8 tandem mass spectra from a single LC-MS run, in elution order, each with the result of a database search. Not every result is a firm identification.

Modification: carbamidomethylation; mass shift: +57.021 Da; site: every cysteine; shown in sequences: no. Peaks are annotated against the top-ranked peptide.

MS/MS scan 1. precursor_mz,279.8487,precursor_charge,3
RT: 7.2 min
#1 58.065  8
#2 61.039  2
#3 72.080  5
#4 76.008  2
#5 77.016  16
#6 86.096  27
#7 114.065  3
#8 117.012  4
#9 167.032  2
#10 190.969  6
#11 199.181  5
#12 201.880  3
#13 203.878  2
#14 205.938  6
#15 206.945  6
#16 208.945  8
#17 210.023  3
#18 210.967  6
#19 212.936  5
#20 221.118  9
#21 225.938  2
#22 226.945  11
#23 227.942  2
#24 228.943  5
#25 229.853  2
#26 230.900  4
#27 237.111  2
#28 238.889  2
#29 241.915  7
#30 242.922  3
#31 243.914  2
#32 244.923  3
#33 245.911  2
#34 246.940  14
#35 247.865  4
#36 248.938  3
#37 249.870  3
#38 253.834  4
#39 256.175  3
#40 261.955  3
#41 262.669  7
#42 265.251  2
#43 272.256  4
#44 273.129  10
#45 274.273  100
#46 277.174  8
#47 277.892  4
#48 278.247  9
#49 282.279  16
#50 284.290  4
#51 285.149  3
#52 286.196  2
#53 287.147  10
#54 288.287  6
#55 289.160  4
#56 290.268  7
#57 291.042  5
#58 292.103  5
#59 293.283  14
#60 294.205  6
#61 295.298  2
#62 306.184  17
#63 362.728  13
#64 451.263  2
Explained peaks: [(72.080, "immonium V"), (86.096, "immonium L/I"), (199.181, "a2"), (262.669, "y4^2+"), (306.184, "y5^2+"), (362.728, "y6^2+"), (451.263, "b4")]
Sequence: LISHVIR (0.55)

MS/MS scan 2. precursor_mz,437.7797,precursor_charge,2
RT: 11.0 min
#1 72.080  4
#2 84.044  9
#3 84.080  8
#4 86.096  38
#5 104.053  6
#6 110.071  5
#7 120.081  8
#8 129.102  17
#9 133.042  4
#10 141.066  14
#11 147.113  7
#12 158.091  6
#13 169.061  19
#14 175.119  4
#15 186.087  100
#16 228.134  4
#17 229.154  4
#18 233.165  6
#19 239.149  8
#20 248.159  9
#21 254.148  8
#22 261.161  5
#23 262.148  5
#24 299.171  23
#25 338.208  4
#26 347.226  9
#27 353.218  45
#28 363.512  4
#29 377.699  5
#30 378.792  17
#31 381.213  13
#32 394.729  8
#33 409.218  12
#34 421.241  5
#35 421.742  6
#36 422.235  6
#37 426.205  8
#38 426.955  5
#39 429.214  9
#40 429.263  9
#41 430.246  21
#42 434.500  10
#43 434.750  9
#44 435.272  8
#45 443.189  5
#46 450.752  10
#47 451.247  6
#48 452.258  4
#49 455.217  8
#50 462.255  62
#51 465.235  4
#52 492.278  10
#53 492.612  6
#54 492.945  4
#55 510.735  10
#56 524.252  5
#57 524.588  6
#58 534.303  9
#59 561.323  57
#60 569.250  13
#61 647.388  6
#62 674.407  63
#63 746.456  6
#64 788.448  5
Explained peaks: [(72.080, "immonium V"), (84.080, "immonium K-NH3"), (86.096, "immonium L/I"), (158.091, "y1-NH3"), (175.119, "y1"), (429.263, "p-NH3^2+"), (534.303, "y4"), (647.388, "y5"), (746.456, "y6")]
Sequence: KVIPYVR (0.65)

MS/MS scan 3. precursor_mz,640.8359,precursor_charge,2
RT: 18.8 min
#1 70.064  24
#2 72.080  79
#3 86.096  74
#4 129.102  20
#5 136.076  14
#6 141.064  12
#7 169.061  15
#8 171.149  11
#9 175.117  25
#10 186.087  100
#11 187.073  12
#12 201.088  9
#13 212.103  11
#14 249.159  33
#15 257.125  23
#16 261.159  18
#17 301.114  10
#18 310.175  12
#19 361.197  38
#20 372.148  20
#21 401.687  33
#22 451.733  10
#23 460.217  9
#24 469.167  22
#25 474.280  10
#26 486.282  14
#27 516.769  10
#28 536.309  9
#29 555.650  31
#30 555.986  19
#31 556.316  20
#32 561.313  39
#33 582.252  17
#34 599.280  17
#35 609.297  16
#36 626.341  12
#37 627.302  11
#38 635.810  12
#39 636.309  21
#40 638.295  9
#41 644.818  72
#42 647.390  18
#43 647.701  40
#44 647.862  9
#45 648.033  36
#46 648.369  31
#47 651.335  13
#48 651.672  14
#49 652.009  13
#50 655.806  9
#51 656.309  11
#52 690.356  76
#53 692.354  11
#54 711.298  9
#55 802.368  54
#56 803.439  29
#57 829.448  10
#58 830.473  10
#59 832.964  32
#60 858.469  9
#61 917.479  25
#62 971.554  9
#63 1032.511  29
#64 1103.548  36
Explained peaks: -
Sequence: unassigned

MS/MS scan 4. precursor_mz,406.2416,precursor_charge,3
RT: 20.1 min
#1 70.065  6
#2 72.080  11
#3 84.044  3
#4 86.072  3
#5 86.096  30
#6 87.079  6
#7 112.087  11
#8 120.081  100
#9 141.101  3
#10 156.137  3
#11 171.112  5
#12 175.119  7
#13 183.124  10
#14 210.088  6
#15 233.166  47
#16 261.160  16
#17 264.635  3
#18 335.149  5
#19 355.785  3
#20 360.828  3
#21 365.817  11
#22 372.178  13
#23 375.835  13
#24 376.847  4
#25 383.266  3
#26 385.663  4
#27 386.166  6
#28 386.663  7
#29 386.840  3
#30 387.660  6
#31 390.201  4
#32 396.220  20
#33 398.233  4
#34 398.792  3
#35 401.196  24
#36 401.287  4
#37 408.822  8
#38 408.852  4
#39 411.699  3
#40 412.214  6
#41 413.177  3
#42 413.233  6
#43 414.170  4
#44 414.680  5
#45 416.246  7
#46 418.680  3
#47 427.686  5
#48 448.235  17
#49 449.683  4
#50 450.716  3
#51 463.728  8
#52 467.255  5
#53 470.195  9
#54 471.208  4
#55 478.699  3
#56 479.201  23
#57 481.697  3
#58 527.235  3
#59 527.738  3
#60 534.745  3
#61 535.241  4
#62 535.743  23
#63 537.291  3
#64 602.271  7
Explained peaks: -
Sequence: no peptide assigned

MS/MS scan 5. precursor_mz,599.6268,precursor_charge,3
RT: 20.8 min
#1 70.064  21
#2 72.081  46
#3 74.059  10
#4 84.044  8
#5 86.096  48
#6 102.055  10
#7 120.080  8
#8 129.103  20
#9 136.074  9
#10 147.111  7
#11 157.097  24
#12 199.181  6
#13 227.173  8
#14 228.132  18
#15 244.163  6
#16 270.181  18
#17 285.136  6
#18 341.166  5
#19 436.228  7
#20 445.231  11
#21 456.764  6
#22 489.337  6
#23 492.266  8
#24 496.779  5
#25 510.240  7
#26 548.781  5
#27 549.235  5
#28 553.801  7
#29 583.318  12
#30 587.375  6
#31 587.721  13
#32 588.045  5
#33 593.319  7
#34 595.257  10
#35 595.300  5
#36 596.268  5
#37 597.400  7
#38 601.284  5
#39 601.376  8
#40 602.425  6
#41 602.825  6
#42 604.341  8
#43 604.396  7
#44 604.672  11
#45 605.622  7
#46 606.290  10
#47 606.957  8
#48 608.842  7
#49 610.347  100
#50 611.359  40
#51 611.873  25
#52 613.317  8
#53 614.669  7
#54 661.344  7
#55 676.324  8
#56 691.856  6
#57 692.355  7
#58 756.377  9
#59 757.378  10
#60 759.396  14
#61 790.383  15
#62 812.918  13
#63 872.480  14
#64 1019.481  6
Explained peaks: -
Sequence: no confident match

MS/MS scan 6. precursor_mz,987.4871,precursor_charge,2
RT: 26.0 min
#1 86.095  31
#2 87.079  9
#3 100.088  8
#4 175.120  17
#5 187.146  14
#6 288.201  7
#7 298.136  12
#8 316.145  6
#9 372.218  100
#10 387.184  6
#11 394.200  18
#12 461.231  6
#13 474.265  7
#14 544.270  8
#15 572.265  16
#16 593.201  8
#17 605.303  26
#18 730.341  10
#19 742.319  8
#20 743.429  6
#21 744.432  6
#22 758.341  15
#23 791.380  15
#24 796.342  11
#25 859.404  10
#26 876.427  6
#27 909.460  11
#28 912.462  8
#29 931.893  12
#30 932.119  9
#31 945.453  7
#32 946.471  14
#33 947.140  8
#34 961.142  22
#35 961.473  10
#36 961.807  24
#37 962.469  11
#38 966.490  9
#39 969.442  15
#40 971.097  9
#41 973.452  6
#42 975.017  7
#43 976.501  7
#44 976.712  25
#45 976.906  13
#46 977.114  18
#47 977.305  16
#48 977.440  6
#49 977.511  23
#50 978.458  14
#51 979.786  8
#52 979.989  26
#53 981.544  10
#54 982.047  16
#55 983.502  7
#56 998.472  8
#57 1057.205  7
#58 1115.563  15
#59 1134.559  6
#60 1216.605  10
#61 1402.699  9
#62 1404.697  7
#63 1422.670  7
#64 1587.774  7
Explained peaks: [(86.095, "immonium L/I"), (175.120, "y1"), (288.201, "y2"), (298.136, "b3-H2O"), (316.145, "b3"), (387.184, "b4"), (474.265, "y4"), (544.270, "a6"), (572.265, "b6"), (605.303, "y5"), (758.341, "b7"), (791.380, "y6"), (859.404, "b8"), (969.442, "b9-H2O"), (978.458, "p-H2O^2+"), (1115.563, "y9"), (1216.605, "y10"), (1402.699, "y11"), (1587.774, "y13")]
Sequence: N(deam)SIAGQWTQPVWMGELR (0.98)
Share of listed intensity explained: 30% | Residues the ladder does not order: N1-I3, G5-Q6, Q9-V11, G14-E15

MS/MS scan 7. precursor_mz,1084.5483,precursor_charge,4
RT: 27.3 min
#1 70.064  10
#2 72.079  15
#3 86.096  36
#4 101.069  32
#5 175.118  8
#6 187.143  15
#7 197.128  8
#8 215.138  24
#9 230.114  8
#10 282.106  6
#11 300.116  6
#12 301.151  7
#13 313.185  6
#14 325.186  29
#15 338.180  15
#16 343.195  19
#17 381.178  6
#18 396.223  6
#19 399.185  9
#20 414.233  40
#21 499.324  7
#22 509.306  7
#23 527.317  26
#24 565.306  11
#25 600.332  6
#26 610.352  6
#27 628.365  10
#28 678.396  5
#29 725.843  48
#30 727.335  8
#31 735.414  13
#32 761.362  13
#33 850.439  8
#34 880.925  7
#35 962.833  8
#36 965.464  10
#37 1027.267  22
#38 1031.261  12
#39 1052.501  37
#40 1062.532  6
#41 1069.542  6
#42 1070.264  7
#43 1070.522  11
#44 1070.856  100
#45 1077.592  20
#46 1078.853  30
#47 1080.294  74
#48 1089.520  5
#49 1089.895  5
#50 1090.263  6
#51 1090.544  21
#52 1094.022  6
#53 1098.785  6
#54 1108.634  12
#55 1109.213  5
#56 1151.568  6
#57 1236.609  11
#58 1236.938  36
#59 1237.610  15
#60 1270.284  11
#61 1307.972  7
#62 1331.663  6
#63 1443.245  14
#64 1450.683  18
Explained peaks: [(70.064, "immonium P"), (72.079, "immonium V"), (86.096, "immonium L/I"), (101.069, "immonium Q"), (175.118, "y1"), (187.143, "a2"), (197.128, "b2-H2O"), (215.138, "b2"), (230.114, "internal-TQ"), (282.106, "internal-PDS-H2O"), (300.116, "internal-PDS"), (301.151, "internal-TQA"), (313.185, "internal-QAL"), (325.186, "b3-H2O"), (338.180, "y2"), (343.195, "b3"), (396.223, "b4-H2O"), (399.185, "internal-PDSV"), (414.233, "b4"), (499.324, "a5"), (509.306, "b5-H2O"), (527.317, "b5"), (565.306, "y4"), (610.352, "b6-H2O"), (628.365, "b6"), (678.396, "y5"), (725.843, "y13^2+"), (735.414, "y6"), (761.362, "y14^2+"), (850.439, "y7"), (965.464, "y8"), (1052.501, "y9"), (1070.522, "y29^3+"), (1080.294, "p-NH3^4+"), (1108.634, "b11-H2O"), (1151.568, "y10"), (1236.609, "y34^3+"), (1236.938, "y34^3+ isotope"), (1270.284, "y35^3+"), (1307.972, "y36^3+"), (1331.663, "y37^3+"), (1443.245, "b27^2+"), (1450.683, "y13")]
Sequence: LTQALTGQLSIPIKFEYSN(deam)GHVGNLMAPDSVSDDGLNIYR (0.55); LTQALTGQLSIPIKFEYSNGHVGN(deam)LMAPDSVSDDGLNIYR (0.15)

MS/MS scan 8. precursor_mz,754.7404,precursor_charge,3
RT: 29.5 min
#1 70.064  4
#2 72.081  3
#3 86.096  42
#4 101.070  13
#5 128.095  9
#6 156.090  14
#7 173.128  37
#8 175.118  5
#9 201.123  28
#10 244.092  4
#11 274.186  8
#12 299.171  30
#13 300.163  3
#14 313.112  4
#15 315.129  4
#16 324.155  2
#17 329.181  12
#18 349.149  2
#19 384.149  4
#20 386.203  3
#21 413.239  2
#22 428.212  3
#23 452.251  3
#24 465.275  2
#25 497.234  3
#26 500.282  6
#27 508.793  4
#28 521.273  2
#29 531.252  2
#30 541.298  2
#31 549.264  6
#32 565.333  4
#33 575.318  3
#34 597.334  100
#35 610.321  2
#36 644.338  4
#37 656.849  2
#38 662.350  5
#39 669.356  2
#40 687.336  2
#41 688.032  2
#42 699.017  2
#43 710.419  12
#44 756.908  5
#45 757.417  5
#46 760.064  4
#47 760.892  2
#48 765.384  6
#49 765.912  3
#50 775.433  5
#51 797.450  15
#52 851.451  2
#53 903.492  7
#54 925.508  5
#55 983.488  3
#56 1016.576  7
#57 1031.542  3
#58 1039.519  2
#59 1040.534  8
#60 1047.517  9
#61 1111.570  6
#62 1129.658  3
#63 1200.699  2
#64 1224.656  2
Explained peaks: [(70.064, "immonium P"), (72.081, "immonium V"), (86.096, "immonium L/I"), (101.070, "immonium Q"), (173.128, "a2"), (175.118, "y1"), (201.123, "b2"), (274.186, "y2"), (299.171, "y5^2+"), (324.155, "internal-PPE"), (329.181, "b3"), (349.149, "internal-QGY"), (386.203, "b4"), (500.282, "y4"), (521.273, "a5"), (531.252, "b5-H2O"), (549.264, "b5"), (597.334, "y5"), (644.338, "b6-H2O"), (662.350, "b6"), (688.032, "y18^3+"), (710.419, "y6"), (757.417, "b7-H2O"), (775.433, "b7"), (797.450, "y7"), (903.492, "b8"), (925.508, "y8"), (1016.576, "b9"), (1031.542, "y18^2+"), (1129.658, "b10"), (1200.699, "b11")]
Sequence: TVQGYLIQILADQSLPPEVR + a sodium ion in place of a proton (+21.982 Da) (site open) (0.90)

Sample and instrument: For digestion, trypsin was used. Fragmentation type: CID.